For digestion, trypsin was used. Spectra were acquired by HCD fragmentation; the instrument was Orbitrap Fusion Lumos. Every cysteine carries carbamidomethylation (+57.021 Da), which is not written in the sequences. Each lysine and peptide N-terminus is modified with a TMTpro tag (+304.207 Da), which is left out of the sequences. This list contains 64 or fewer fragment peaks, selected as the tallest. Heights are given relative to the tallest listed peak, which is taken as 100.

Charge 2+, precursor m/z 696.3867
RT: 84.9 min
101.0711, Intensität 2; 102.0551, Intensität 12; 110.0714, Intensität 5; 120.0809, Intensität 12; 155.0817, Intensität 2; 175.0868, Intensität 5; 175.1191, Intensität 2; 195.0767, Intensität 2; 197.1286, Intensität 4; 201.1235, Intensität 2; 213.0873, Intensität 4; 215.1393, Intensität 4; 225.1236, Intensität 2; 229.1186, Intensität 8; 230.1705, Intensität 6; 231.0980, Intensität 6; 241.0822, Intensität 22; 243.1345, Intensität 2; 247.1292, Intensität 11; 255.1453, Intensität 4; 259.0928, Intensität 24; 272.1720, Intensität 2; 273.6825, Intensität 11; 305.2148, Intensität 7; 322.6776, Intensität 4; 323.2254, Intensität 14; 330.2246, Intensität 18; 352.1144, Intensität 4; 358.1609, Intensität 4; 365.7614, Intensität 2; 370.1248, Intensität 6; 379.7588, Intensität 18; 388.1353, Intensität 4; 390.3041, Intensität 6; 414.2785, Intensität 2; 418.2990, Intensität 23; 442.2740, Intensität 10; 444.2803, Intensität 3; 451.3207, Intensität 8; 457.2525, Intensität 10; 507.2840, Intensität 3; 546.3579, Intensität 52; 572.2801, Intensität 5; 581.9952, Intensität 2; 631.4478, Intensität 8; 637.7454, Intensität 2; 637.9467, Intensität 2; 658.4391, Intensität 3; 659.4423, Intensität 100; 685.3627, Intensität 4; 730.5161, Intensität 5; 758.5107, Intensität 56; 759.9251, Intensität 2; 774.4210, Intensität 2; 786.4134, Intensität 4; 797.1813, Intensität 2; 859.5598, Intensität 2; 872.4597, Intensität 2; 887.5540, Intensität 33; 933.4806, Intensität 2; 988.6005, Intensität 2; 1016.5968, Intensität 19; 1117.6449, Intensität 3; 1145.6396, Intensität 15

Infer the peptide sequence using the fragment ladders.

From precursor m/z 696.3867 and charge 2+, the neutral mass comes to 1390.759 Da.

The b series goes from the N-terminus, and its starting value is a proton (1.007):
b1 418.2990: +417.2917 = L/I with the terminal +304.21
b2 546.3579: +128.0589 = Q
b3 659.4423: +113.0844 = L/I
b4 758.5107: +99.0684 = V
b5 887.5540: +129.0433 = E
b6 1016.5968: +129.0428 = E
b7 1145.6396: +129.0428 = E
Spacing between the final b ion and MH+ minus water: 228.12 = maybe D + L/I, or E + V; order not shown

What the steps support is LQLVEEE<228.12>; they leave the rest open. L is written for L/I.

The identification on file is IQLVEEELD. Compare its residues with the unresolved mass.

- LD: calculated 228.111, observed 228.12
Peptide mass: 1390.752 Da (calculated).

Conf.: near certain, 99%
Peak annotations: 101.0711: imm. Q, 102.0551: imm. E, 215.1393: EL-CO internal, 225.1236: EL-H2O internal, 229.1186: y2-H2O, 231.0980: EE-CO internal, 241.0822: EE-H2O internal, 243.1345: EL internal, 247.1292: y2, 259.0928: EE internal, 305.2148: cleaved tag, 358.1609: y3-H2O, 370.1248: EEE-H2O internal, 388.1353: EEE internal, 390.3041: a1, 418.2990: b1, 546.3579: b2, 631.4478: a3, 659.4423: b3, 730.5161: a4, 758.5107: b4, 859.5598: a5, 887.5540: b5, 988.6005: a6, 1016.5968: b6, 1117.6449: a7, 1145.6396: b7